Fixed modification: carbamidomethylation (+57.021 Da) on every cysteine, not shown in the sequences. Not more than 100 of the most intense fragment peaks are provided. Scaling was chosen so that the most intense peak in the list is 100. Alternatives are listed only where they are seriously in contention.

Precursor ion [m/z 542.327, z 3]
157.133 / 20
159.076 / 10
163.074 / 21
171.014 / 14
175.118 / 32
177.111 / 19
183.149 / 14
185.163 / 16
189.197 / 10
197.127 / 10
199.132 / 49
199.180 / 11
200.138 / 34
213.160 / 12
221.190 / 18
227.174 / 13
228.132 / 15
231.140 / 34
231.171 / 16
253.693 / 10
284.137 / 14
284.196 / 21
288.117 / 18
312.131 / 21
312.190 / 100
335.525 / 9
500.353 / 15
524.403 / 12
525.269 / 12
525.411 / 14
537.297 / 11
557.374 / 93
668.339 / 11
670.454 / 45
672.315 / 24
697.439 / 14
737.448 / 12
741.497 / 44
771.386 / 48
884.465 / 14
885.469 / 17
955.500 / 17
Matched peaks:
ion	m/z
y5	557.374
b7	771.386
y6	670.454
y7	741.497
y1	175.118
b6	672.315
internal AVI	284.196
b9	955.500
y4	500.353
b8	884.465
Putative peptide: KEDIDAVIAIGVLIR (firm)
Formula: C73H129N19O22
Share of listed intensity explained: 37%
Bonds covered: 7 of 14
Neutral mass: 1623.959 Da
Order not fixed by the main ion series: K1-A6, V12-I14

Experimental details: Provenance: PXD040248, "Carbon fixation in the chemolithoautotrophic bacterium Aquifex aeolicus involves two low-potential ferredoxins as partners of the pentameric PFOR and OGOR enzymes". Species sampled: Aquifex aeolicus. Cells lysed, total soluble and membrane proteins solubilised in 5% SDS, trypsin digested on S-Trap micro columns; nano-LC C18 (EASY-spray) on Q Exactive Plus, top-10 data-dependent acquisition, Proteome Discoverer/Sequest search. Sample details: strain: VF5; material: cells; medium: SME mineral medium with thiosulfate under H2/CO2; time: late exponential phase; extract: total protein extract (5% SDS), S-Trap digestion. Enzyme used for proteolysis: trypsin. Fragmented using HCD.